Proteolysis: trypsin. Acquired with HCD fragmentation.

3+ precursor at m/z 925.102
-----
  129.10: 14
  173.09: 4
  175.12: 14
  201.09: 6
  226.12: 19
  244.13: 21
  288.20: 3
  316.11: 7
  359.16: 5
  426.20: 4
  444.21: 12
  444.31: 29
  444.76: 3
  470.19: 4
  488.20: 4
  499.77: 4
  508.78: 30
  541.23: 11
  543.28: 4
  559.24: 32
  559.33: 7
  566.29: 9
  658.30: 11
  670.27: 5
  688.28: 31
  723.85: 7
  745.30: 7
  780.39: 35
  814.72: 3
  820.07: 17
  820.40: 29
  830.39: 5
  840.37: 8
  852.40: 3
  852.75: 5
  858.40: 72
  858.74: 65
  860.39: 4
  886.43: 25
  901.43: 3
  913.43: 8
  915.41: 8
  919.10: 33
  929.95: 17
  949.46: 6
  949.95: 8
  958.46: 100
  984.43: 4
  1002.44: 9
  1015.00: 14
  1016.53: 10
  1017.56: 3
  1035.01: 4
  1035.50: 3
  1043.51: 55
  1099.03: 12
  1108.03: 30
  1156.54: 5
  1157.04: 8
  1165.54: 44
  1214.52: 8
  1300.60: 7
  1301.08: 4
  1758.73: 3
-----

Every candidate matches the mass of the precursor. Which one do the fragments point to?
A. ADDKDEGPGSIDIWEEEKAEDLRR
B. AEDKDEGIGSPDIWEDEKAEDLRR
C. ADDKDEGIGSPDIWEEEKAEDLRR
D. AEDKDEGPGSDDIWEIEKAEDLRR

The answer is AEDKDEGIGSPDIWEDEKAEDLRR, option B. Series b and y, matched ions: 5 for A, 23 for B, 5 for C and 15 for D.

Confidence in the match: very high
Labelled peaks:
* 175.12 = y(1) +R
* 444.31 = y(3) +LR
* 559.33 = y(4) +D
* 508.78 = y(8) 2+
* 566.29 = y(9) 2+ +D
* 723.85 = y(11) 2+ +WE
* 780.39 = y(12) 2+ +I
* 886.43 = y(14) 2+ +PD
* 929.95 = y(15) 2+ +S
* 958.46 = y(16) 2+ +G
* 1015.00 = y(17) 2+ +I
* 1043.51 = y(18) 2+ +G
* 1108.03 = y(19) 2+ +E
* 1165.54 = y(20) 2+ +D
* 820.07 = y(21) 3+ +K
* 901.43 = y(23) 3+ +ED
* 201.09 = b(2) +AE
* 316.11 = b(3) +D
* 444.21 = b(4) +K
* 559.24 = b(5) +D
* 688.28 = b(6) +E
* 745.30 = b(7) +G
* 915.41 = b(9) +IG
* 1002.44 = b(10) +S
* 1214.52 = b(12) +PD
* 499.77 = y(8)-H2O 2+
* 949.46 = y(16)-H2O 2+
* 949.95 = y(16)-NH3 2+
* 1035.01 = y(18)-NH3 2+
* 1099.03 = y(19)-H2O 2+
* 1156.54 = y(20)-H2O 2+
* 1157.04 = y(20)-NH3 2+
* 426.20 = b(4)-H2O
* 541.23 = b(5)-H2O
* 670.27 = b(6)-H2O
* 840.37 = b(8)-H2O
* 984.43 = b(10)-H2O
* 173.09 = a(2)
* 919.10 = precursor-H2O 3+
* 244.13 = int(DK)
* 359.16 = int(DKD)
* 488.20 = int(EDKD)
* 820.40 = y(21) 3+ isotope